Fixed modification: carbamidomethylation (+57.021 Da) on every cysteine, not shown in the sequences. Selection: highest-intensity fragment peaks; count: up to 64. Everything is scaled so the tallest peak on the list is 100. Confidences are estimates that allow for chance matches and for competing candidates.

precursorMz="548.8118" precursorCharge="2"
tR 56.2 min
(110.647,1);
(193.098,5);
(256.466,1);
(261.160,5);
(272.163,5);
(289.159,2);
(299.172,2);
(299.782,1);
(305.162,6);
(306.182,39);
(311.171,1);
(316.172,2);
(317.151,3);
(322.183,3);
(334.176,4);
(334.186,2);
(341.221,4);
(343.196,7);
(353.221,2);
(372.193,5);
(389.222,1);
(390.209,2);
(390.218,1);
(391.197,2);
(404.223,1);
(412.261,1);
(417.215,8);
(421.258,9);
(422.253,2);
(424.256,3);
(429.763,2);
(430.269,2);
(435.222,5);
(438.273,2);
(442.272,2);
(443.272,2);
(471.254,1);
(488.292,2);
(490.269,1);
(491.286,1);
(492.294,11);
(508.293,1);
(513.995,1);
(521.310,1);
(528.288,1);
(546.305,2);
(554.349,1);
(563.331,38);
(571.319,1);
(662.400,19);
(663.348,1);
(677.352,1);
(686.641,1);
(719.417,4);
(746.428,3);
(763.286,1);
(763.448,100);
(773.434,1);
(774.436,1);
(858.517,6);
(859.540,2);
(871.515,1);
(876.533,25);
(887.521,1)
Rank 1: GYLLFLTNR
How sure: moderate, 80%
Interpreted peaks: 193.098 [a2], 261.160 [int. LF], 289.159 [y2], 306.182 [a3], 334.176 [b3], 390.209 [y3], 429.763 [y7-H2O++], 430.269 [y7-H2O++ isotope], 746.428 [y6-NH3], 763.448 [y6], 858.517 [y7-H2O], 876.533 [y7]

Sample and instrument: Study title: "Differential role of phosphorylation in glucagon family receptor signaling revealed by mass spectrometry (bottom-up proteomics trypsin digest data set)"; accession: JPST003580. This sample is of Homo sapiens origin. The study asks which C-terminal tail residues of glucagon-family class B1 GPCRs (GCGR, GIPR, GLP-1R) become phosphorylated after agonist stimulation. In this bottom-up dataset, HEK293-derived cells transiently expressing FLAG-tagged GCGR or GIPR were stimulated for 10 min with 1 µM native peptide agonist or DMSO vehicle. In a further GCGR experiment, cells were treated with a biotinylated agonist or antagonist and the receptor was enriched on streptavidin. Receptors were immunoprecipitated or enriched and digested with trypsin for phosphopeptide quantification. Sample conditions: strain: FreeStyle 293-F; material: cells; treatment: vehicle (DMSO); time: 10 min. The peptides result from digestion with trypsin.